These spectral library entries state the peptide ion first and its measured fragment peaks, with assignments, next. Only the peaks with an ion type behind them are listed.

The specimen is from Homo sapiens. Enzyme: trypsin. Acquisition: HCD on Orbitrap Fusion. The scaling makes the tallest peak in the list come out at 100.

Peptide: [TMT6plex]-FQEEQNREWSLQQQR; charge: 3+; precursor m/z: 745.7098
{101.0709, 28} = immonium Q
{102.0543, 14} = immonium E
{112.0863, 17} = immonium R-NH3
{158.0915, 20} = y1-NH3
{159.0914, 27} = immonium W
{175.1189, 94} = y1
{230.1701, 100} = whole tag
{257.1238, 14} = int QQ
{286.1494, 17} = y2-NH3
{303.1762, 17} = y2
{349.2426, 19} = a1
{377.2380, 36} = b1
{431.2364, 25} = y3
{505.2959, 38} = b2
{542.2681, 14} = y4-NH3
{559.2951, 34} = y4
{581.2972, 34} = b7++
{606.3464, 13} = a3
{615.8234, 13} = y9++
{634.3389, 89} = b3
{645.8199, 38} = b8++
{672.3795, 38} = y5
{672.8408, 9} = y10++
{735.3866, 20} = a4
{736.8702, 53} = y11++
{737.3720, 59} = y11++ iso1
{738.8589, 30} = b9++
{739.7053, 37} = p-H2O+++
{740.0361, 78} = p-NH3+++
{759.4103, 80} = y6
{763.3830, 79} = b4
{773.3679, 23} = b10-H2O++
{782.3737, 78} = b10++
{792.8848, 9} = y12-NH3++
{801.3921, 72} = y12++
{830.4084, 17} = b11-NH3++
{838.9172, 59} = b11++
{865.9148, 20} = y13++
{891.4408, 29} = b5
{902.9438, 77} = b12++
{921.4336, 12} = y14-NH3++
{929.9467, 46} = y14++
{945.4899, 93} = y7
{958.4601, 15} = b13-NH3++
{966.9742, 54} = b13++
{1022.4955, 18} = b14-NH3++
{1030.9974, 56} = b14++
{1056.5186, 13} = y8-H2O
{1074.5314, 71} = y8
{1213.6001, 10} = y9-NH3
{1273.6063, 30} = b8-NH3
{1327.6437, 15} = y10-NH3
Match confidence: 0.99

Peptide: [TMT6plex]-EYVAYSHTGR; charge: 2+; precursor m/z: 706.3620
{110.0713, 49} = immonium H
{112.0865, 10} = immonium R-NH3
{136.0751, 8} = immonium Y
{157.1078, 8} = y1-H2O
{158.0921, 7} = y1-NH3
{175.1188, 43} = y1
{230.1700, 77} = whole tag
{232.1402, 12} = y2
{239.1140, 7} = int HT
{316.1603, 10} = y3-NH3
{331.2169, 32} = a1
{333.1878, 21} = y3
{359.2122, 71} = b1
{453.2190, 10} = y4-NH3
{470.2459, 13} = y4
{494.2818, 12} = a2
{522.2760, 65} = b2
{531.2662, 12} = b7-H2O++
{540.2687, 11} = b7++
{557.2794, 16} = y5
{581.7883, 12} = b8-H2O++
{590.7948, 23} = b8++
{593.3500, 14} = a3
{610.3008, 8} = b9-H2O++
{621.3436, 60} = b3
{692.3806, 59} = b4
{697.3566, 58} = p-H2O++
{697.8516, 95} = p-NH3++
{720.3392, 21} = y6
{774.3519, 7} = y7-NH3
{791.3807, 54} = y7
{827.4479, 11} = a5
{855.4457, 50} = b5
{890.4473, 46} = y8
{924.4642, 20} = b6-H2O
{942.4780, 70} = b6
{1051.5406, 6} = a7
{1053.5109, 100} = y9
{1079.5314, 17} = b7
{1180.5804, 6} = b8
Match confidence: 0.99